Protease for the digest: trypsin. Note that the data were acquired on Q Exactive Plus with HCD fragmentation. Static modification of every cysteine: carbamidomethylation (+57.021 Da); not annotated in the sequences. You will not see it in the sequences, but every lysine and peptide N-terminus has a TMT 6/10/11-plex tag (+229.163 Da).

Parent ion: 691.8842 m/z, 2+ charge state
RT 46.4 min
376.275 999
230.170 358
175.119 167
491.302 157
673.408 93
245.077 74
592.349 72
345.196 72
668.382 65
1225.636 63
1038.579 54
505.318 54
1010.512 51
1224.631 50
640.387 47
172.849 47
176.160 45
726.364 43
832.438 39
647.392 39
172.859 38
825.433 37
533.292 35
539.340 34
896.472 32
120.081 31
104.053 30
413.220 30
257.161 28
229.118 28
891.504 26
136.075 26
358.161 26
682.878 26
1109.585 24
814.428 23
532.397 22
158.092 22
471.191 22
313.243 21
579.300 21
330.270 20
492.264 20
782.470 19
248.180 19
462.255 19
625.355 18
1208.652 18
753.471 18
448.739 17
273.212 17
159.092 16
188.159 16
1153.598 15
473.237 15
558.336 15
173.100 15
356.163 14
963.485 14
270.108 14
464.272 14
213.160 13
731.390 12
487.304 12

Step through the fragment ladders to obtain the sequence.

Since the precursor at m/z 691.8842 has charge 2+, its neutral mass is 1381.754 Da.

The y series is read from the C-terminus and starts from water plus a proton (19.018):
y1 175.119: +156.101 = R
y 487.304: +312.185 = maybe R + R
y 558.336: +71.032 = A
y 891.504: +333.168 = a stretch of undetermined residues
y 1038.579: +147.075 = F
Going from the last y ion to the whole peptide (MH+): 344.18 = D with the terminal +229.16

b series from the N-terminal end, starting value H+ (1.007):
b1 345.196: +344.189 = D with the terminal +229.16
b2 492.264: +147.068 = F
b3 579.300: +87.036 = S
b4 726.364: +147.064 = F
b5 825.433: +99.069 = V
b6 896.472: +71.039 = A
b7 1010.512: +114.040 = N
b8 1109.585: +99.073 = V
b9 1208.652: +99.067 = V
Subtract the last b ion from the whole peptide (MH+, less water): 156.10 = R

The assignment is DFSFVANVVR, and calculation gives its mass as 1381.756 Da.

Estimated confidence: confident, 99%
Peak annotations: 175.119 y1 +R, 487.304 y4 +NVV, 558.336 y5 +A, 891.504 y8 +SFV, 1038.579 y9 +F, 345.196 b1 +D, 492.264 b2 +F, 579.300 b3 +S, 726.364 b4 +F, 825.433 b5 +V, 896.472 b6 +A, 1010.512 b7 +N, 1109.585 b8 +V, 1208.652 b9 +V, 158.092 y1-NH3, 257.161 y2-NH3, 464.272 a2, 682.878 precursor-H2O++, 120.081 immonium F, 230.170 cleaved tag